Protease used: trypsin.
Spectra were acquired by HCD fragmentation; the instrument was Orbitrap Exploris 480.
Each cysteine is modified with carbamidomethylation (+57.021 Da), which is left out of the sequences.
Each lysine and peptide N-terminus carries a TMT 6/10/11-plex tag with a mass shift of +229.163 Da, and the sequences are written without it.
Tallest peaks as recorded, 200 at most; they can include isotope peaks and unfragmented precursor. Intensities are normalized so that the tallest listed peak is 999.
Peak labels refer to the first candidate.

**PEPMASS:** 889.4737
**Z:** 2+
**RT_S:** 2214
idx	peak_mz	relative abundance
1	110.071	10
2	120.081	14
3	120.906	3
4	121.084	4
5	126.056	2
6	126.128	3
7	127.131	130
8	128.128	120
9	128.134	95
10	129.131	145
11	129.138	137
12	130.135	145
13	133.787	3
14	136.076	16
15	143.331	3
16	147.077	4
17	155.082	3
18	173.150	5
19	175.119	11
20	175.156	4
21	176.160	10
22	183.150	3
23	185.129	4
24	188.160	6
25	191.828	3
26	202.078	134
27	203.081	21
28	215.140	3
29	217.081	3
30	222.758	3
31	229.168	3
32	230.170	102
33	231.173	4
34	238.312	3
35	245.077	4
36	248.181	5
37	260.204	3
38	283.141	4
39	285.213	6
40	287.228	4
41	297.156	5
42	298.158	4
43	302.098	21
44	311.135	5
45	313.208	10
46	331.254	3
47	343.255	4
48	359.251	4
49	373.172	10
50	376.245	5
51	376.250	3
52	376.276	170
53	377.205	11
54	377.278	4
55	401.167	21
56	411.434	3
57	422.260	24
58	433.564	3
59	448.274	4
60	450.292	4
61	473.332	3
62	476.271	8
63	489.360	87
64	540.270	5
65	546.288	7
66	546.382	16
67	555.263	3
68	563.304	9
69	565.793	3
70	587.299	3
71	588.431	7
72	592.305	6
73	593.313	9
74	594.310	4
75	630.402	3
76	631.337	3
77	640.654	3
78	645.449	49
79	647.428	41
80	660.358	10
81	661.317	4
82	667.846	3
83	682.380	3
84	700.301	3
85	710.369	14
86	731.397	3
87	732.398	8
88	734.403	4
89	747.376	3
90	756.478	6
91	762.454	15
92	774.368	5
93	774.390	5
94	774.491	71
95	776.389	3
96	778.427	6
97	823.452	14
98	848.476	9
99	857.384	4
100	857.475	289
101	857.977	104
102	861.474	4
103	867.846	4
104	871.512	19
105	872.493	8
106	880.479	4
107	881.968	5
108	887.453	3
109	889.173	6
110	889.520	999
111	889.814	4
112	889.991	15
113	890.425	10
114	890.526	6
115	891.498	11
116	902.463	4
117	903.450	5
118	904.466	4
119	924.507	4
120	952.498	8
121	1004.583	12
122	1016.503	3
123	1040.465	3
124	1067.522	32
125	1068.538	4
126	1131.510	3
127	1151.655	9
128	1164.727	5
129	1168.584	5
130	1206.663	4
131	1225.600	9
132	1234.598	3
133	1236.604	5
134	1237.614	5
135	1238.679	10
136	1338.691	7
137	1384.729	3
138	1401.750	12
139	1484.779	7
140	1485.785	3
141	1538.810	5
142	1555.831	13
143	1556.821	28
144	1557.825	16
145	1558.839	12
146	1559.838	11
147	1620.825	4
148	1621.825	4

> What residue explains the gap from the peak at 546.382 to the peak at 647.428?
With a residue mass of 101.048, threonine (T) matches the gap of 101.046.

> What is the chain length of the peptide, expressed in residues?
Residue count: 11.

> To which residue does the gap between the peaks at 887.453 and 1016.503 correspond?
The gap amounts to 129.050; the matching residue is glutamate (E) at residue mass 129.043.

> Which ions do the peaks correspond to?
y1 376.276
y2 489.360
y3 546.382
y4 647.428
y5 762.454
y6 891.498
y7 1004.583
y8 1151.655
y9 1238.679
y10 1401.750
b1 377.205
b2 540.270
b4 774.368
b5 887.453
b6 1016.503
y1-17 359.251
y4-17 630.402
y10-17 1384.729
b2-64 476.271
b3-64 563.304
b4-64 710.369
b5-64 823.452
b6-64 952.498
b7-64 1067.522
b9-64 1225.600
p-64^2+ 857.475
p-18^2+ 880.479
imm(F) 120.081
imm(Y) 136.076
whole tag 230.170
reporter ion 126.128
reporter ion 127.131
reporter ion 128.128
reporter ion 128.134
reporter ion 129.131
reporter ion 129.138
reporter ion 130.135
imm(F) iso1 121.084
whole tag iso1 231.173
y1 iso1 377.278
p-64^2+ iso1 857.977

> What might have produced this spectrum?
M(ox)YSFLEDTGIK
Confidence: 0.99

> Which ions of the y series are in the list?
y1, y2, y3, y4, y5, y6, y7, y8, y9 and y10.

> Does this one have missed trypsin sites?
No missed cleavages.

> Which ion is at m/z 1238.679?
Peak m/z 1238.679 -> y9: the last 9 residues (SFLEDTGIK), charge 1+.